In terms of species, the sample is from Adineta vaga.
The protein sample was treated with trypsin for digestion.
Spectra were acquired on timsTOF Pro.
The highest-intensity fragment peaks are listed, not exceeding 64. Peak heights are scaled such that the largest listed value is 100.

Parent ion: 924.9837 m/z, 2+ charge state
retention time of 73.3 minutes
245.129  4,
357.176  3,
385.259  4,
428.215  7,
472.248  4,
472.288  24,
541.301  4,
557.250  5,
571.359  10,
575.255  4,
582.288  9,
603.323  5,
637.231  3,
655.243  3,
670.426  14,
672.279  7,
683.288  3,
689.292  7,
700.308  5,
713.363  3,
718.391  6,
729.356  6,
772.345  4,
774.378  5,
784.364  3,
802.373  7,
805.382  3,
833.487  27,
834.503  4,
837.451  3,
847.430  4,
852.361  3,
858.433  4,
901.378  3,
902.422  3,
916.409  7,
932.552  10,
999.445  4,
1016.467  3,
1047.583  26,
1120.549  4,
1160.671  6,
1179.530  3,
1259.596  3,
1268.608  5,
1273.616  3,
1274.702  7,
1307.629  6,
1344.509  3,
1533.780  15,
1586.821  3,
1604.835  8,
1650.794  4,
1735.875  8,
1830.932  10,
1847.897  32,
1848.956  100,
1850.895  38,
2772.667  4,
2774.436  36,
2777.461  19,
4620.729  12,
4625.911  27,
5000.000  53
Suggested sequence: LMASGDNIDVYVVSPIR
Certainty: secure
Modifications: none
Formula: C81H133N21O26S
Error: +4.2 ppm
Share of listed intensity explained: 46%
Bonds covered: 12 of 16
Measured neutral mass: 1847.953 Da
Annotated peaks:
m/z 245.129: b_2
m/z 385.259: y_3
m/z 472.288: y_4
m/z 571.359: y_5
m/z 575.255: b_6
m/z 670.426: y_6
m/z 672.279: b_7-NH3
m/z 689.292: b_7
m/z 774.378: a_8
m/z 784.364: b_8-H2O
m/z 802.373: b_8
m/z 833.487: y_7
m/z 932.552: y_8
m/z 999.445: b_10-NH3
m/z 1016.467: b_10
m/z 1047.583: y_9
m/z 1160.671: y_10
m/z 1179.530: b_11
m/z 1274.702: y_11
m/z 1533.780: y_14
m/z 1586.821: y_15-H2O
m/z 1604.835: y_15
m/z 1735.875: y_16
m/z 1848.956: precursor
Likely co-fragmented peptide: AQDPAVFSWEAQQIMK, 2+, precursor 924.96. Ions: b_6 582.288, y_6 718.391, b_7 729.356, y_7 847.430, y_9 1120.549